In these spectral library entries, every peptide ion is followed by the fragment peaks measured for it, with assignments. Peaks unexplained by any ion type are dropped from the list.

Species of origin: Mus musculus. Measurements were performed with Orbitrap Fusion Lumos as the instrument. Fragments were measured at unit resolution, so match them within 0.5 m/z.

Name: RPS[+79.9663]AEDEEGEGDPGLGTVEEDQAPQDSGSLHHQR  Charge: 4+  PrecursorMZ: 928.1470
129.14[21] = a1
175.10[25] = y1
254.17[100] = b2
303.13[21] = y2
440.26[33] = y3
577.35[20] = y4
638.37[23] = b6-H3PO4
725.30[18] = b13 2+
880.47[19] = b17-H2O 2+
921.47[29] = y8
1036.59[29] = y9
1102.84[19] = y20 2+
1179.69[20] = y22 2+
1180.54[21] = b22-H2O 2+ or b10
1254.52[38] = b12-H3PO4
1255.54[26] = b12-H3PO4 13C
1261.65[62] = y11
1262.67[36] = y11 13C
Reliability: 99%